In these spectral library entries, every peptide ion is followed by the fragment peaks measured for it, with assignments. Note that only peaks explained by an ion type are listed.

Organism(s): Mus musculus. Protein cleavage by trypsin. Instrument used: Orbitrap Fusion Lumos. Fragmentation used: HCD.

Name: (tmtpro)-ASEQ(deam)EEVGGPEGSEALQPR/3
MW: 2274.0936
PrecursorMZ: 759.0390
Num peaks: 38
102.055 50 imm E
155.081 14 int GP
175.119 33 y1
199.108 27 int PE-CO
227.103 44 int PE
241.082 25 int EQ(deam)-H2O
255.145 19 y2-NH3
259.093 24 int EQ(deam)
272.172 94 y2
284.124 33 int GPE
305.215 14 whole tag
341.146 11 int GGPE
348.257 16 a1
376.252 43 b1
400.230 23 y3
463.284 26 b2
513.315 21 y4
564.333 9 a3
584.352 28 y5
592.326 51 b3
713.396 19 y6
721.369 71 b4
800.427 26 y7
822.417 11 a5
850.412 60 b5
857.448 60 y8
951.458 14 a6
968.481 9 y9-H2O
979.455 87 b6
980.458 100 b6 13C
986.488 20 y9
1078.525 19 b7
1079.525 25 b7 13C
1083.545 24 y10
1135.539 10 b8
1140.569 13 y11
1192.571 14 b9
1197.588 35 y12
ID confidence: 0.99

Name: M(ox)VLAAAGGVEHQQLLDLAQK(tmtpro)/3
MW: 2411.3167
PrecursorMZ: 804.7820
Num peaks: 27
110.071 6 imm H
183.113 6 b2-CH4SO
219.116 100 a2
247.111 57 b2
266.125 6 int HQ
267.109 5 int EH
296.197 14 b3-CH4SO
305.214 10 whole tag
332.200 4 a3
342.182 4 b3-H2O
360.195 63 b3
367.234 8 b4-CH4SO
431.232 11 b4
438.271 4 b5-CH4SO
451.320 61 y1
502.270 5 b5
561.368 5 y2-H2O
562.352 14 y2-NH3
579.379 40 y2
650.416 41 y3
749.444 5 y10++
763.501 22 y4
878.526 23 y5
1027.073 4 y17++
1104.699 10 y7
1215.739 5 y8-NH3
1232.754 7 y8
ID confidence: 0.99

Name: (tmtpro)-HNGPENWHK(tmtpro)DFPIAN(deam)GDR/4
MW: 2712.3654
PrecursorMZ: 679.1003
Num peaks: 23
110.071 62 imm H
159.092 12 imm W
175.119 79 y1
305.216 40 whole tag
307.173 22 b3++
347.168 100 y3
414.279 14 a1
420.221 21 b5++
442.274 20 b1
468.730 15 b6-NH3++
477.241 42 b6++
533.235 15 y5
608.652 15 b10+++
613.337 26 b3
719.387 34 y10++
719.892 40 y10++ 13C
743.371 69 y7
787.916 17 y11++
839.431 15 b5
890.439 52 y8
953.474 12 b6
1005.464 32 y9
1006.466 34 y9 13C
ID confidence: 0.98

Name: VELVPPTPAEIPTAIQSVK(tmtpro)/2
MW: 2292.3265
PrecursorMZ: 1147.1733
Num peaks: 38
169.097 4 int PA
169.133 5 int VP-CO
195.113 10 int PP
197.129 5 int VP
199.108 7 int PT
201.123 19 a2
229.118 100 b2
252.134 14 int TPA-H2O
270.145 6 int TPA
278.150 9 int PPT-H2O
296.161 45 int PPT
298.140 24 int PAE
342.202 47 b3
383.229 13 int IPTA
399.188 6 int TPAE
411.224 16 int PAEI
439.256 6 int ELVP
451.320 49 y1
464.251 10 int PPTPA
496.242 6 int PTPAE
511.289 5 int PTAIQ
550.388 15 y2
593.293 49 int PPTPAE
637.420 29 y3
748.454 8 y4-NH3
765.479 25 y4
779.464 4 y12++
779.968 4 y12++ 13C
878.564 13 y5
927.039 40 y15++
949.599 8 y6
1050.649 6 y7
1129.692 4 y8-H2O
1130.687 5 y8-H2O 13C
1260.787 8 y9
1261.790 9 y9 13C
1557.918 7 y12
1558.923 13 y12 13C
ID confidence: 0.99

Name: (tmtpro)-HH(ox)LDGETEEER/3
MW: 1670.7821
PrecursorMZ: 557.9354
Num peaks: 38
110.071 8 imm H
158.092 5 y1-NH3
175.119 30 y1
187.071 5 int GE
213.087 4 int ET-H2O
221.640 35 b1++
231.098 7 int ET
298.167 100 b2++
304.162 40 y2
305.214 17 whole tag
345.705 6 b3-H2O++
354.709 22 b3++
403.217 8 b4-H2O++
412.223 50 b4++
414.278 11 a1
431.728 11 b5-H2O++
433.204 20 y3
440.734 32 b5++
442.273 35 b1
496.251 7 b6-H2O++
505.254 11 b6++
544.237 6 y4-H2O
546.775 9 b7-H2O++
551.930 5 parent-H2O+++
562.248 27 y4
595.328 32 b2
645.283 4 y5-H2O
663.295 79 y5
774.327 6 y6-H2O
792.339 16 y6
823.437 6 b4
831.351 12 y7-H2O
849.358 57 y7
946.374 12 y8-H2O
964.385 35 y8
1059.459 4 y9-H2O
1077.469 11 y9
1213.499 12 y10-NH3
ID confidence: 0.90

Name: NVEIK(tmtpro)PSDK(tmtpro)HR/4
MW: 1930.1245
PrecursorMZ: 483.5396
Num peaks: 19
110.071 5 imm H
175.119 33 y1
186.124 80 a2
197.092 5 b2-NH3
214.119 33 b2
229.119 6 int VE
305.215 29 whole tag
343.162 17 b3
372.744 14 y3++
430.256 5 y4++
492.637 26 y7+++
513.789 5 y6-NH3++
522.300 100 y6++
530.331 20 y8+++
546.395 7 int IK(tmtpro)
573.346 43 y9+++
675.438 19 int EIK(tmtpro)
869.475 4 int PSDK(tmtpro)H
1043.593 8 y6
ID confidence: 0.99